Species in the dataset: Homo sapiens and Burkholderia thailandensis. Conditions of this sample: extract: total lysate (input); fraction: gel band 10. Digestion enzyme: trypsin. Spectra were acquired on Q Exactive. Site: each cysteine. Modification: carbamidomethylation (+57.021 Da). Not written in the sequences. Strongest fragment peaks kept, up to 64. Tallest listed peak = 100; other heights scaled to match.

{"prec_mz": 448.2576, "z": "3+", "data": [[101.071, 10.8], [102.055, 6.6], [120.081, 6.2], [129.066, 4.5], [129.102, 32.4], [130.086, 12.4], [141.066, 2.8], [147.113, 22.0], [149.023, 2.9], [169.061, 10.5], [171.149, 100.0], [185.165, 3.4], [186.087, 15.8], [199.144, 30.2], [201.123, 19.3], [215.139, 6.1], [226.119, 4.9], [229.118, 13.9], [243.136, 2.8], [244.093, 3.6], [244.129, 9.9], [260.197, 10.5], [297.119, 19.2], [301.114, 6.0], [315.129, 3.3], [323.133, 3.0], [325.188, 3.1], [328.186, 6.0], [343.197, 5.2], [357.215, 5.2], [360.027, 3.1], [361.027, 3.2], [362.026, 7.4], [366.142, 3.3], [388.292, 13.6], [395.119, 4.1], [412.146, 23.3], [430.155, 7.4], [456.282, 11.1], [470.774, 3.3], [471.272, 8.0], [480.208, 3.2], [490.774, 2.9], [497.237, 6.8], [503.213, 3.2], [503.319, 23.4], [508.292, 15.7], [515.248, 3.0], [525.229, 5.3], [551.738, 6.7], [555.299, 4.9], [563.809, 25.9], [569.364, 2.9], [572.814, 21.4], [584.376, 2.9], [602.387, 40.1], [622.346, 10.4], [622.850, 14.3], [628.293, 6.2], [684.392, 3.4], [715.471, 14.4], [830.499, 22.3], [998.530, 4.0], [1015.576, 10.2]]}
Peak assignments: 147.113 [y(1)] | 260.197 [y(2)] | 388.292 [y(3)] | 503.319 [y(4)] | 602.387 [y(5)] | 715.471 [y(6)] | 830.499 [y(7)] | 1015.576 [y(9)] | 508.292 [y(9)^2+] | 572.814 [y(10)^2+] | 622.346 [y(11)^2+] | 199.144 [b(2)] | 328.186 [b(3)] | 628.293 [b(6)] | 129.102 [y(1)-H2O] | 130.086 [y(1)-NH3] | 584.376 [y(5)-H2O] | 470.774 [y(8)-H2O^2+] | 471.272 [y(8)-NH3^2+] | 563.809 [y(10)-H2O^2+] | 171.149 [a(2)] | 186.087 [internal GQ] | 201.123 [internal VE-CO] | 229.118 [internal VE] | 244.093 [internal QD] | 244.129 [internal DK] | 297.119 [internal EGQ-H2O] | 301.114 [internal GQD] | 315.129 [internal EGQ] | 343.197 [internal VDK] | 357.215 [internal DKI] | 430.155 [internal EGQD] | 456.282 [internal IVDK] | 101.071 [Imm-Q] | 102.055 [Imm-E] | 622.850 [y(11)^2+ isotope]
Match: VVEGQDIVDKIK
How sure: confident, 99%
Chemical formula: C59H103N15O20
Calculated monoisotopic mass: 1341.7504 Da
Precursor mass error: +0.4 ppm
Share of listed intensity explained: 81%
Bonds covered: 10 of 11
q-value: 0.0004
Precursor neutral mass: 1341.751 Da
Residues the ladder does not order: G4-Q5